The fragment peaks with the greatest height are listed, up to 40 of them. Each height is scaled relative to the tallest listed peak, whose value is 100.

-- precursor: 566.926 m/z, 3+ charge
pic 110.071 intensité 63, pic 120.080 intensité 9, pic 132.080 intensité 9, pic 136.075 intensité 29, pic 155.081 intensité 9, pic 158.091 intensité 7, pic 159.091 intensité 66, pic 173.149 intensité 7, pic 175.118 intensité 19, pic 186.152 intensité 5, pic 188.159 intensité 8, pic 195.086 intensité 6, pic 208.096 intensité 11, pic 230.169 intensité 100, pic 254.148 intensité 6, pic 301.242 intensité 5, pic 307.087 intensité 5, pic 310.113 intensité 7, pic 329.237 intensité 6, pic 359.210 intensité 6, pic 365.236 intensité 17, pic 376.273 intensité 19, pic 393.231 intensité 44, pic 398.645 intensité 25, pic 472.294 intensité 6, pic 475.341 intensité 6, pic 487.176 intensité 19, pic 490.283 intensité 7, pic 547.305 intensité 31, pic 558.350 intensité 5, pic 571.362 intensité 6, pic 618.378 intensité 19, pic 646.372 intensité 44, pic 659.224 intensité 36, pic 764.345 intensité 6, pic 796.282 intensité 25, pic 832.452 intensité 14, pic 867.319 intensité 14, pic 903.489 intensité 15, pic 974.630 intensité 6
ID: (+229.16)-YPGVWAHGDYC(+45.99)R
Est. probability: 0.99
Calculated mass: 1697.7646 Da; Matched intensity: 84%; Protein: Acetoacetyl-CoA synthetase (Aacs, Q9JMI1); Taxon: Rattus norvegicus; Neutral mass: 1697.756 Da
What each peak is: intact tag 230.17, imm W 159.09, imm H 110.07, b1 393.23, b4 646.37, y5 659.22, b3 547.31, imm Y 136.08, y6^2+ 398.65, y6 796.28, y3 487.18, a4 618.38, y1 175.12, a1 365.24, b6 903.49, y7 867.32, b5 832.45, internal PG 155.08, y1-17 158.09, internal HGD 310.11, b2 490.28, internal HG 195.09, internal PGV 254.15, y2-17 307.09

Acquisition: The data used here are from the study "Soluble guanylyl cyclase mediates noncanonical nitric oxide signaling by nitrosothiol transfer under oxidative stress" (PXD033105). Species listed for the study: Mus musculus and Rattus norvegicus. The enzyme used for digestion was trypsin. The measurements were made on Q Exactive HF.